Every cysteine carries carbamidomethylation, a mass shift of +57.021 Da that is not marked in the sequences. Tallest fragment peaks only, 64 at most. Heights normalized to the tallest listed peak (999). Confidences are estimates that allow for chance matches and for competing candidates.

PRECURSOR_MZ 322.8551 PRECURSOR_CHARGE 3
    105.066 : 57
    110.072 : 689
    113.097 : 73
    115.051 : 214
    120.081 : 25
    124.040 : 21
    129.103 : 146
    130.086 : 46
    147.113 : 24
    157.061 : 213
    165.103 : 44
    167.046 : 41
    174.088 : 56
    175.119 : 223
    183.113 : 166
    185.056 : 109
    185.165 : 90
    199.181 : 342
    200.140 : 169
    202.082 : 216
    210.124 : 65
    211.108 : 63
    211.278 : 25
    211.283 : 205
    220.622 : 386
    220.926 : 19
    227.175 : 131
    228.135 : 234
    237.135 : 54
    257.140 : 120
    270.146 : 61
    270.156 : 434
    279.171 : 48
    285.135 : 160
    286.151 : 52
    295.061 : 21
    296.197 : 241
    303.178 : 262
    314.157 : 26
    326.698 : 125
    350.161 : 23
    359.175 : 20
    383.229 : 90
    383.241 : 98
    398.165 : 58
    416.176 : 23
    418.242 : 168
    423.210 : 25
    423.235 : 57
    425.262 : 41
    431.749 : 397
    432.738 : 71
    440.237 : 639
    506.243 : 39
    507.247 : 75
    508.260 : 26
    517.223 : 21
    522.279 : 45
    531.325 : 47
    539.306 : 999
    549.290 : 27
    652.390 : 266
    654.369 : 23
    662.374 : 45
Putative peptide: SNLIVHQR - fair; else SNLLVHQR - speculative
The sequence fits with Ile and with Leu.
Identified fragments for the leading candidate: 539.306 -> y4 | 110.072 -> H immonium | 440.237 -> y3 | 270.156 -> y4^2 | 431.749 -> y7-NH3^2 | 220.622 -> y3^2 | 199.181 -> int. LI-CO | 652.390 -> y5 | 303.178 -> y2 | 228.135 -> int. NL | 175.119 -> y1 | 202.082 -> b2 | 200.140 -> int. NL-CO | 227.175 -> int. LI | 326.698 -> y5^2 | 185.056 -> b2-NH3 | 383.241 -> y6^2 | 174.088 -> a2 | 237.135 -> int. VH | 286.151 -> y2-NH3 | 522.279 -> y4-NH3 | 423.210 -> y3-NH3

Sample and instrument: The sample was taken from Homo sapiens. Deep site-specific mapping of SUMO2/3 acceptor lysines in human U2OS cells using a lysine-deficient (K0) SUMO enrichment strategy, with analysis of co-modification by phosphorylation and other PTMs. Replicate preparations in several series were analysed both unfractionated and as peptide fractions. Experimental condition: strain: U2OS; material: cells; method: Q Exactive HF; fraction: F4. Fragmentation mode: HCD.